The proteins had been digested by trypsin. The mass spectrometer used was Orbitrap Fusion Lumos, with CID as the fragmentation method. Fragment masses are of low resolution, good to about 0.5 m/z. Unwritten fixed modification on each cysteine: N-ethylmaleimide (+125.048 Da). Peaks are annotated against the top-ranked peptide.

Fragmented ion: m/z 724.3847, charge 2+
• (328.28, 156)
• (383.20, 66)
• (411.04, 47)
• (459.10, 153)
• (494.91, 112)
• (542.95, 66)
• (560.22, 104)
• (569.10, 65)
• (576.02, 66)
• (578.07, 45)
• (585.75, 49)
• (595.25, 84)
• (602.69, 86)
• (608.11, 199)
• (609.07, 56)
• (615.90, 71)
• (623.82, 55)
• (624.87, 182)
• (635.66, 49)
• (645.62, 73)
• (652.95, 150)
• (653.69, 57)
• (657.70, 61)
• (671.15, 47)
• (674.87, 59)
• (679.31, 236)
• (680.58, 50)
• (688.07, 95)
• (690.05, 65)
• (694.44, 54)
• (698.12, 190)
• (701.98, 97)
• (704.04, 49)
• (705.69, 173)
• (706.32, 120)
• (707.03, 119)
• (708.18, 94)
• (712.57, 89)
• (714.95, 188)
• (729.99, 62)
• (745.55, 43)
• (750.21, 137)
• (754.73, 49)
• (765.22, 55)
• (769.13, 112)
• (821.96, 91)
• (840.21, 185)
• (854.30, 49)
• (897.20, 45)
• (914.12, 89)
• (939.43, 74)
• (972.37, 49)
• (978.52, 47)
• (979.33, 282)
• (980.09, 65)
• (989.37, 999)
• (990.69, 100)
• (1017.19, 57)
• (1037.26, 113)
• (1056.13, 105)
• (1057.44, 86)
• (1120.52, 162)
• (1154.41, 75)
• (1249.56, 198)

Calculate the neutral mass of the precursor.
The m/z less the proton mass (1.00728), all multiplied by 2, is 1446.755 Da.

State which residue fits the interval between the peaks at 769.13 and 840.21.
A residue mass of 71.04, that of alanine (A), matches the observed gap of 71.08.

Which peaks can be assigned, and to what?
y6: 608.11
y7: 679.31
y8: 750.21
y9^2+: 411.04
y11: 989.37
y12: 1120.52
y13: 1249.56
y14^2+: 674.87
b4: 459.10
b7: 698.12
b8: 769.13
b9: 840.21
b10: 897.20
b13: 1154.41
y11-NH3: 972.37

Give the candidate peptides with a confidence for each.
VVEMPAAAAGSGIFK, probability 0.99